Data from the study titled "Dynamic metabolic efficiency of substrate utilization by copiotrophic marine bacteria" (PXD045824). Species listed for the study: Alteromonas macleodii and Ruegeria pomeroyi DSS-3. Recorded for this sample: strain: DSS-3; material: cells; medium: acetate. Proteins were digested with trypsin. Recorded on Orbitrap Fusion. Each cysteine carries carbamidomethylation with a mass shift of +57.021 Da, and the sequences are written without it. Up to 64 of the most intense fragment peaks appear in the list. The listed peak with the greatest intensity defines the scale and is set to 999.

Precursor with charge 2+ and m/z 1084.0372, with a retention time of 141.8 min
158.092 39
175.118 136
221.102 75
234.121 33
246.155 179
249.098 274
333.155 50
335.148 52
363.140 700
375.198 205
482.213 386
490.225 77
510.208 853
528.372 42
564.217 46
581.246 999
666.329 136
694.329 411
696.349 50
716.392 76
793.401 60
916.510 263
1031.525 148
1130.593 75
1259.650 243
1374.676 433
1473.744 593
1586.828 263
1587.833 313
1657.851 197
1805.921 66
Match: [Gln->pyro-Glu]-QHNFAIVDEVDSILIDEAR
Confidence: very high, 99%
Also possible: none found
PTMs: cyclisation to pyroglutamate on the N-terminus | Chemical formula: C95H147N25O33 | Calculated mass: 2166.0593 Da | Mass error: +0.2 ppm | Explained intensity: 96% | Cleavages seen: 15 of 18 | Neutral mass: 2166.060 Da | Residues the ladder does not order: Q1-H2, S12-I13
Assignments: b5 = 581.246, b4 = 510.208, b3 = 363.140, y13 = 1473.744, y12 = 1374.676, b6 = 694.329, a4 = 482.213, y14 isotope = 1587.833, b2 = 249.098, y8 = 916.510, y14 = 1586.828, y11 = 1259.650, y3 = 375.198, y15 = 1657.851, y2 = 246.155, y9 = 1031.525, y1 = 175.118, y4 = 490.225, y6 = 716.392, a2 = 221.102, y10 = 1130.593, b7 = 793.401, a3 = 335.148, internal-NFA = 333.155, b5-NH3 = 564.217, y1-NH3 = 158.092